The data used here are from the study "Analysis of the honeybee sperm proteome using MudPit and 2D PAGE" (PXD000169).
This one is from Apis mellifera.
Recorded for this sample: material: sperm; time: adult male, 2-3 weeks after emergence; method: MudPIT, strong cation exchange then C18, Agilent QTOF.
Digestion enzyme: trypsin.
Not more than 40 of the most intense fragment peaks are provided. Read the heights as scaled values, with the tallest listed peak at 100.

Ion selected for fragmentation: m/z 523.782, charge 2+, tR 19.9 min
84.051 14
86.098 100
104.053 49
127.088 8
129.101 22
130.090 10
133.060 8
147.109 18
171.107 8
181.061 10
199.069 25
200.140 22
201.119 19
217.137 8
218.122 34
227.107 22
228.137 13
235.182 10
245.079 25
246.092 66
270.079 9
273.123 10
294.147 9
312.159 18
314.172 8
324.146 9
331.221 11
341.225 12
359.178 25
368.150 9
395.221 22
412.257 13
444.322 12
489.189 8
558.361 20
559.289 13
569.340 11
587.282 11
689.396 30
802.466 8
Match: EDIMNLIAK (99%)
PTMs: none | Calculated monoisotopic mass: 1045.5478 Da | Matched intensity: 47% | Bond coverage: 6 of 8 | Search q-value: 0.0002 | Protein: Citrate synthase (410059, A0A7M7R5Z7) | Organism: Apis mellifera | Observed mass: 1045.549 Da
Explained peaks: 147.11 is y1 +K, 331.22 is y3 +IA, 444.32 is y4 +L, 558.36 is y5 +N, 689.40 is y6 +M, 802.47 is y7 +I, 245.08 is b2 +ED, 489.19 is b4 +IM, 129.10 is y1-H2O, 130.09 is y1-NH3, 200.14 is y2-H2O, 201.12 is y2-NH3, 86.10 is imm(L/I), 104.05 is imm(M)